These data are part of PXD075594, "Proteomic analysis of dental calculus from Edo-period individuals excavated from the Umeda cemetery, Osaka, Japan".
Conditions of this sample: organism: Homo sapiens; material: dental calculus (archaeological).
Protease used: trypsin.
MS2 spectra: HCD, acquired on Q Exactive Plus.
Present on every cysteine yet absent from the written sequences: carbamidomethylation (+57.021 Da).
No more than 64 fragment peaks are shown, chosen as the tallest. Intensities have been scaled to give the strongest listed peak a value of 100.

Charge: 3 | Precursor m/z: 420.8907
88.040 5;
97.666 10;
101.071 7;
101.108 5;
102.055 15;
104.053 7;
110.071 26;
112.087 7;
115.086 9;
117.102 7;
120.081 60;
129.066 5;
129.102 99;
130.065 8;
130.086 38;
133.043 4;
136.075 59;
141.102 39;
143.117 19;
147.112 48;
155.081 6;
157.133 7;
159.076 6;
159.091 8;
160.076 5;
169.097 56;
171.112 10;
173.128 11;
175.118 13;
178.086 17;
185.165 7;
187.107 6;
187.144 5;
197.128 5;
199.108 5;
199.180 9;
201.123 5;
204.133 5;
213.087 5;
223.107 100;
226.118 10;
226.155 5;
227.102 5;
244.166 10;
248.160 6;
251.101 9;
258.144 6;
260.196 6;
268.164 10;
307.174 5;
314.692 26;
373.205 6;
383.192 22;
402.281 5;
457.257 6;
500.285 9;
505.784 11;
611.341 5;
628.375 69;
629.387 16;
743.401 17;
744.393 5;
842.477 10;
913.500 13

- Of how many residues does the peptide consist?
  The peptide has 11 residues.

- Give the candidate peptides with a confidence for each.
  SYPAVDPERVK (prob. 99%)

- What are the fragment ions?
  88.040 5 immonium D;
97.666 10 ?;
101.071 7 ?;
101.108 5 immonium K;
102.055 15 immonium E;
104.053 7 ?;
110.071 26 ?;
112.087 7 immonium R-NH3;
115.086 9 ?;
117.102 7 ?;
120.081 60 ?;
129.066 5 ?;
129.102 99 y1-H2O;
130.065 8 ?;
130.086 38 y1-NH3;
133.043 4 ?;
136.075 59 immonium Y;
141.102 39 ?;
143.117 19 ?;
147.112 48 y1;
155.081 6 ?;
157.133 7 ?;
159.076 6 ?;
159.091 8 ?;
160.076 5 ?;
169.097 56 ?;
171.112 10 ?;
173.128 11 ?;
175.118 13 ?;
178.086 17 ?;
185.165 7 ?;
187.107 6 ?;
187.144 5 ?;
197.128 5 ?;
199.108 5 ?;
199.180 9 ?;
201.123 5 ?;
204.133 5 ?;
213.087 5 ?;
223.107 100 a2;
226.118 10 ?;
226.155 5 ?;
227.102 5 ?;
244.166 10 ?;
248.160 6 ?;
251.101 9 b2;
258.144 6 ?;
260.196 6 ?;
268.164 10 int(PAV);
307.174 5 ?;
314.692 26 y5++;
373.205 6 ?;
383.192 22 int(PAVD);
402.281 5 y3;
457.257 6 y8++;
500.285 9 ?;
505.784 11 y9++;
611.341 5 ?;
628.375 69 y5;
629.387 16 ?;
743.401 17 y6;
744.393 5 ?;
842.477 10 y7;
913.500 13 y8

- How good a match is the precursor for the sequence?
  The error is -0.6 ppm, given a calculated m/z of 420.8909.

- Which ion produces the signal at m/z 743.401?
  It is y6 at m/z 743.401: the last 6 residues (DPERVK), charge 1+.